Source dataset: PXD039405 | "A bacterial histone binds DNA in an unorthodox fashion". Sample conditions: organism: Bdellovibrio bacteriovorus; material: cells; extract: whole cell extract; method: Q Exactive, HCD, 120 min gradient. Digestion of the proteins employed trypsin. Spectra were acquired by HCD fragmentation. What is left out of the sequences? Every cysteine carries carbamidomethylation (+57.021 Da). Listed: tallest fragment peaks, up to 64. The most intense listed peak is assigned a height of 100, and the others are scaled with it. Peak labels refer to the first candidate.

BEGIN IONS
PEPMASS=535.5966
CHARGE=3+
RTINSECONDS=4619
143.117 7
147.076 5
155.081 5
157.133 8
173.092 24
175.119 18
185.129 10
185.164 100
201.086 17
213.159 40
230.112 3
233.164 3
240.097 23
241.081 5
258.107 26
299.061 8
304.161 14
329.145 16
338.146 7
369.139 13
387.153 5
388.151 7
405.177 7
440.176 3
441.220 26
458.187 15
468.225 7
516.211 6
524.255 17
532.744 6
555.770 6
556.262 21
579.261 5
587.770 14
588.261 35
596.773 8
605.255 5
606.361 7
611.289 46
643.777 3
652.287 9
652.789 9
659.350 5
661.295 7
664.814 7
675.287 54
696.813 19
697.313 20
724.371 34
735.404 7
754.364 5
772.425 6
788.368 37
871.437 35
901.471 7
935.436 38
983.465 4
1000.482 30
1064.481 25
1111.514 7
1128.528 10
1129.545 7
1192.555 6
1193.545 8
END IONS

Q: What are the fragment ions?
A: 175.119 [y1] | 304.161 [y2] | 441.220 [y3] | 675.287 [y5] | 338.146 [y5^2+] | 788.368 [y6] | 935.436 [y7] | 468.225 [y7^2+] | 1064.481 [y8] | 532.744 [y8^2+] | 596.773 [y9^2+] | 661.295 [y10^2+] | 696.813 [y11^2+] | 213.159 [b2] | 524.255 [y4-64] | 611.289 [y5-64] | 329.145 [y5-18^2+] | 724.371 [y6-64] | 871.437 [y7-64] | 1000.482 [y8-64] | 587.770 [y9-18^2+] | 652.287 [y10-18^2+] | 664.814 [y11-64^2+] | 185.164 [a2] | 157.133 [LA-28 internal] | 173.092 [AE-28 internal] | 185.129 [LA internal] | 201.086 [AE internal] | 230.112 [EQ-28 internal] | 240.097 [EQ-18 internal] | 258.107 [EQ internal] | 369.139 [EQE-18 internal] | 387.153 [EQE internal] | 405.177 [QEF internal] | 458.187 [AEQE internal] | 652.789 [y10-18^2+ M+1] | 697.313 [y11^2+ M+1]

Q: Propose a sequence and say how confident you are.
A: VLAEQEFLSM[+15.9949]HER - 0.99

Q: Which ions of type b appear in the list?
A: b2.

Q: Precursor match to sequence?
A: Compared with the calculated m/z (535.5961), the error amounts to +1.0 ppm.

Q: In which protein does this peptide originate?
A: Molecular chaperone DnaK (B9G79_01900, A0A1Z3N4K2, Bdellovibrio bacteriovorus), residues 50 to 62; it is shared, with other genes numbering 3.